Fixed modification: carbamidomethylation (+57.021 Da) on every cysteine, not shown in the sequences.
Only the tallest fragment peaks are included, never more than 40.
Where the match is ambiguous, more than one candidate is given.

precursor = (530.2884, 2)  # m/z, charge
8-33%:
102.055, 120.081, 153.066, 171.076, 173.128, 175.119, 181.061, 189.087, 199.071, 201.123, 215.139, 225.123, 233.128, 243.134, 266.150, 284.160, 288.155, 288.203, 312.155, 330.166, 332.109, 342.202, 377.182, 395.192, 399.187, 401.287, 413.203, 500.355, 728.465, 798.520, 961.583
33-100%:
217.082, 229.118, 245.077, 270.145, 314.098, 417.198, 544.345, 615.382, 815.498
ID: DESLAE(+14.02)ILR
Certainty: fairly confident
Precursor mass error: +1.4 ppm | Measured neutral mass: 1058.562 Da | Residues the ladder does not order: D1-E2
Fragment matches: 102.055 [imm. E] | 173.128 [int(SL-CO)] | 175.119 [y1] | 201.123 [int(SL)] | 217.082 [a2] | 245.077 [b2] | 288.203 [y2] | 312.155 [int(ESL-H2O)] | 314.098 [b3-H2O] | 330.166 [int(ESL)] | 332.109 [b3] | 401.287 [y3] | 544.345 [y4] | 615.382 [y5] | 728.465 [y6] | 815.498 [y7]

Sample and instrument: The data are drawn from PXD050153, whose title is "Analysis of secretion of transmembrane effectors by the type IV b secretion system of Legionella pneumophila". The sample was prepared from Legionella pneumophila. The digesting enzyme was trypsin. Fragmentation: HCD; instrument: Q Exactive.